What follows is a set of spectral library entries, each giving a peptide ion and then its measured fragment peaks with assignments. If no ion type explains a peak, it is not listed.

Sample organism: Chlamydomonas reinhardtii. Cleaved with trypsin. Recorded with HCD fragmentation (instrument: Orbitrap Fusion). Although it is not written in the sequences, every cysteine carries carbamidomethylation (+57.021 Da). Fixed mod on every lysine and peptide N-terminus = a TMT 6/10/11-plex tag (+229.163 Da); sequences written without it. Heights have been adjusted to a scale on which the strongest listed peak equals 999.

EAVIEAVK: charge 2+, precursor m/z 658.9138
958.613:602 <y7>
941.551:475 <b7>
887.578:505 <y6>
842.485:657 <b6>
788.509:878 <y5>
771.443:765 <b5>
675.424:667 <y4>
649.913:307 <prec-18(2+)>
546.383:596 <y3>
529.319:999 <b3>
501.324:119 <a3>
475.346:271 <y2>
430.251:555 <b2>
402.256:97 <a2>
376.276:723 <y1>
359.213:577 <b1>
331.217:176 <a1>
230.170:916 <cleaved tag>
Certainty: 99%

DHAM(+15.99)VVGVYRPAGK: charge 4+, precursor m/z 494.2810
637.894:418 <y10(2+)>
601.389:242 <y4>
588.359:731 <y9(2+)>
553.296:146 <b3>
538.825:999 <y8(2+)>
510.312:92 <y7(2+)>
482.257:331 <b2>
460.780:98 <y6(2+)>
400.202:121 <b5(2+)>
376.277:185 <y1>
350.669:704 <b4(2+)>
345.199:114 <b1>
277.151:377 <b3(2+)>
241.632:226 <b2(2+)>
230.171:140 <cleaved tag>
Certainty: 99%

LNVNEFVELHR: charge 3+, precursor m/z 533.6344
1043.533:84 <y8>
946.522:263 <b6>
929.489:323 <y7>
911.483:70 <y7-18>
799.452:908 <b5>
782.427:123 <b5-17>
771.456:128 <a5>
670.408:548 <b4>
653.374:999 <y5>
556.368:562 <b3>
554.305:975 <y4>
536.295:81 <y4-18>
528.373:135 <a3>
457.297:770 <b2>
425.263:310 <y3>
391.718:73 <y6-18(2+)>
343.254:150 <b1>
327.192:105 <y5(2+)>
312.178:150 <y2>
295.151:66 <y2-17>
244.092:70 <int NE>
230.170:72 <cleaved tag>
175.119:220 <y1>
120.081:603 <immonium F>
102.055:101 <immonium E>
Certainty: 99%

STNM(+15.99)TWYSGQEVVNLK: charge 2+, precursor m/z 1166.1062
1551.858:162 <y11>
1365.755:343 <y10>
1216.557:159 <b8>
1202.694:512 <y9>
1157.597:307 <prec-17(2+)>
1157.092:126 <prec-18(2+)>
1152.547:198 <b8-64>
1129.514:155 <b7>
1115.667:434 <y8>
1065.515:357 <b7-64>
966.448:181 <b6>
930.581:174 <y6>
902.459:370 <b6-64>
801.547:305 <y5>
780.375:262 <b5>
702.472:601 <y4>
615.327:211 <b4-64>
603.405:999 <y3>
532.295:258 <b3>
504.298:308 <a3>
489.361:339 <y2>
418.248:158 <b2>
376.276:719 <y1>
317.201:226 <b1>
230.171:714 <cleaved tag>
Certainty: 99%

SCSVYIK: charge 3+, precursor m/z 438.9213
826.399:135 <b5>
798.401:42 <a5>
663.335:496 <b4>
652.424:644 <y3>
645.327:50 <b4-18>
635.339:294 <a4>
564.266:774 <b3>
546.255:298 <b3-18>
536.270:251 <a3>
489.360:664 <y2>
477.233:274 <b2>
449.239:57 <a2>
376.276:999 <y1>
317.202:83 <b1>
230.171:153 <cleaved tag>
136.076:645 <immonium Y>
Certainty: 99%